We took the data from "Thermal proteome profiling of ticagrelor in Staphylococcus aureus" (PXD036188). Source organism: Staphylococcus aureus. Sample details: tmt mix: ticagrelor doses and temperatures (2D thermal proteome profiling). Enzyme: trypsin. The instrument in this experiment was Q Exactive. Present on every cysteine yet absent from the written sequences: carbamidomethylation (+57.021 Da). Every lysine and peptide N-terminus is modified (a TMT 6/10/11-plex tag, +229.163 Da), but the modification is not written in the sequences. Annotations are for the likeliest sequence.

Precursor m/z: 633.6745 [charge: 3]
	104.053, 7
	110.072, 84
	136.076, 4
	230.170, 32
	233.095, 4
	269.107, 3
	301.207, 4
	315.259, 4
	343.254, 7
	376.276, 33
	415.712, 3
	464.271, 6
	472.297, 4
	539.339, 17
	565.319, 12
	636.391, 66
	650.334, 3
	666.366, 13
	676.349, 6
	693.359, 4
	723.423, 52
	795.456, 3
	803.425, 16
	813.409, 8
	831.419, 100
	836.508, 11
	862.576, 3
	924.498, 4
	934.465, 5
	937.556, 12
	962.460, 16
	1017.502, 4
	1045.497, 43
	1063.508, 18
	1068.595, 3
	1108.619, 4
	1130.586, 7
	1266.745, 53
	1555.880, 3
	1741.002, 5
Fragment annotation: 376.276 = y1 +K, 539.339 = y2 +Y, 636.391 = y3 +P, 723.423 = y4 +S, 836.508 = y5 +I, 937.556 = y6 +T, 1068.595 = y7 +M, 301.207 = b1 +A, 464.271 = b2 +Y, 565.319 = b3 +T, 831.419 = b5 +EH, 962.460 = b6 +M, 1063.508 = b7 +T, 676.349 = b4-H2O, 813.409 = b5-H2O, 1045.497 = b7-H2O, 803.425 = a5, 934.465 = a6, 233.095 = int MT, 269.107 = int HM, 104.053 = Imm-M, 110.072 = Imm-H, 136.076 = Imm-Y, 230.170 = whole tag
Shortlist:
* AYTEHMTISPYK: near certain, 99%
Modifications: only the fixed ones
Molecular formula: C81[13C]8H137N17[15N]2O24S
Share of listed intensity explained: 82%
Backbone bonds with an ion: 10 of 11
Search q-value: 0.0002